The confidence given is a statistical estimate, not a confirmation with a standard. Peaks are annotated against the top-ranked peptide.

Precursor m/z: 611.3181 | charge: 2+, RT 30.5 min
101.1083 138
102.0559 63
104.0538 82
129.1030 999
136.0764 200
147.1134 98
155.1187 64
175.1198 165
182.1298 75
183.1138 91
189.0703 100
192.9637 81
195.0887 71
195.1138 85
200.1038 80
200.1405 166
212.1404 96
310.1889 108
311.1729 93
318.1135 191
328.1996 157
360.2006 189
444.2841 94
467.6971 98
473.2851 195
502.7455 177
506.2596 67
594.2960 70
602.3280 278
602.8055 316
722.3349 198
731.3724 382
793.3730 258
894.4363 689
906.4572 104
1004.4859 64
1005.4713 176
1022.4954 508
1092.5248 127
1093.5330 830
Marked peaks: 101.1083: a1; 102.0559: E immonium; 136.0764: Y immonium; 175.1198: y1; 182.1298: b2-H2O; 183.1138: b2-NH3; 200.1038: int AQ; 200.1405: b2; 310.1889: b3-H2O; 311.1729: b3-NH3; 328.1996: b3; 360.2006: y3; 473.2851: y4; 502.7455: y8-H2O(2+); 602.3280: y5; 602.8055: precursor-NH3(2+); 731.3724: y6; 894.4363: y7; 1004.4859: y8-H2O; 1005.4713: y8-NH3; 1022.4954: y8; 1093.5330: y9
Sequence: KAQYEEIANR 99%
Elemental formula: C52H84N16O18
Precursor mass error: +5.5 ppm
Bond coverage: 8 of 9
Protein: Keratin, type II cytoskeletal 5 (KRT5, P13647)
Location: 343-352
Protein's organism: Homo sapiens
Measured neutral mass: 1220.622 Da
Residues the ladder does not order: A8-N9
Looks chimeric with: MGELASESQGSK/2 at m/z 612.29, with 147.1134: y1; 189.0703: b2; 318.1135: b3; 506.2596: y5; 722.3349: y7; 793.3730: y8; 906.4572: y9; 1092.5248: y11

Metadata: The sample material stems from Homo sapiens. Precursor fragmentation: HCD.